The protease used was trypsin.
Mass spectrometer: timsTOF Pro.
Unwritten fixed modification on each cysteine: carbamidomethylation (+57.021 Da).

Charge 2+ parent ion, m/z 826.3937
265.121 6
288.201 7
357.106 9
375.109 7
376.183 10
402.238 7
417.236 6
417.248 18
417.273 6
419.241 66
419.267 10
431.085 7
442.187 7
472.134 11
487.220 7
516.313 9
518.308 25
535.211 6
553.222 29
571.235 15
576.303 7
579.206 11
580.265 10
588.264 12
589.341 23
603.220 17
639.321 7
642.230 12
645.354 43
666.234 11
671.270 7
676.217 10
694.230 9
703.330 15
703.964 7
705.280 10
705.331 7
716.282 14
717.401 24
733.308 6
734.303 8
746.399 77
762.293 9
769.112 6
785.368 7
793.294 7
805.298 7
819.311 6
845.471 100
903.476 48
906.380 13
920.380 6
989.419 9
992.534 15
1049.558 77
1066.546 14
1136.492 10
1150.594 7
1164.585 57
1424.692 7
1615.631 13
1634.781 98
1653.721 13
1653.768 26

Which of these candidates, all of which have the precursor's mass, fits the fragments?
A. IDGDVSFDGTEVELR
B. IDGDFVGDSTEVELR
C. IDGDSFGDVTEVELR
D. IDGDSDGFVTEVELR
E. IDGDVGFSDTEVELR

Which one? D, IDGDSDGFVTEVELR. The counts of b and y ions that match are 7 for A, 7 for B, 9 for C, 11 for D and 7 for E.

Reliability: 99%
Fragment annotation: 288.201 = y2+, 417.248 = y3+, 516.313 = y4+, 603.220 = b6+, 642.230 = b7-H2O+, 645.354 = y5+, 703.330 = y13-H2O++, 746.399 = y6+, 845.471 = y7+, 906.380 = b9+, 989.419 = b10-H2O+, 992.534 = y8+, 1049.558 = y9+, 1164.585 = y10+